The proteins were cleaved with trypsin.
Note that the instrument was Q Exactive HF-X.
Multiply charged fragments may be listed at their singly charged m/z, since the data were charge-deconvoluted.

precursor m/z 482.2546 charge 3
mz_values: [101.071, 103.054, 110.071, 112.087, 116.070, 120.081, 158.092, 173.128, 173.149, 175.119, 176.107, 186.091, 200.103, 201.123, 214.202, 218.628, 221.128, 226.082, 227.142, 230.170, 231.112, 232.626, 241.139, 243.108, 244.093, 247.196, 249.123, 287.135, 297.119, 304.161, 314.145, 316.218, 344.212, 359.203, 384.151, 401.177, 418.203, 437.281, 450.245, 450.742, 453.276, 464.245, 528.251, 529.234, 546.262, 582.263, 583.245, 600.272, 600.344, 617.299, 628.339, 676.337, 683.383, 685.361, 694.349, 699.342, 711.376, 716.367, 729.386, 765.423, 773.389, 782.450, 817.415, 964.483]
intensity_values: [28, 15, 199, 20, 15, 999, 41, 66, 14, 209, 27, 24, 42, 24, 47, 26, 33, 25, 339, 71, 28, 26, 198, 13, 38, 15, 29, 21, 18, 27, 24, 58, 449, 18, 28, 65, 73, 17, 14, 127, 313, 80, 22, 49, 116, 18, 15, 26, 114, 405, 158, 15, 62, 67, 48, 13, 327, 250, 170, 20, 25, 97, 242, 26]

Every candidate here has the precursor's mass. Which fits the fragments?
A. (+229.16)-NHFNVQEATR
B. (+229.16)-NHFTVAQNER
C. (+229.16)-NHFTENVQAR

B, i.e. (+229.16)-NHFTVAQNER. Matched b and y ions stand at 6 for A, 13 for B and 8 for C.

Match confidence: 99%
Peak labels: [(175.119, "y1"), (304.161, "y2"), (418.203, "y3"), (546.262, "y4"), (617.299, "y5"), (716.367, "y6"), (817.415, "y7"), (964.483, "y8"), (344.212, "b1"), (241.139, "b2^2+"), (628.339, "b3"), (729.386, "b4"), (450.245, "b6^2+"), (158.092, "y1-NH3"), (287.135, "y2-NH3"), (401.177, "y3-NH3"), (528.251, "y4-H2O"), (529.234, "y4-NH3"), (600.272, "y5-NH3"), (699.342, "y6-NH3"), (464.245, "b2-NH3"), (232.626, "b2-NH3^2+"), (711.376, "b4-H2O"), (316.218, "a1"), (453.276, "a2"), (600.344, "a3"), (173.128, "int. TV-CO"), (200.103, "int. AQ"), (201.123, "int. TV"), (221.128, "int. FT-CO"), (226.082, "int. NE-H2O"), (231.112, "int. FT-H2O"), (243.108, "int. QN"), (244.093, "int. NE"), (249.123, "int. FT"), (314.145, "int. AQN"), (101.071, "Q immonium"), (110.071, "H immonium"), (112.087, "R-NH3 immonium"), (120.081, "F immonium"), (230.170, "cleaved tag")]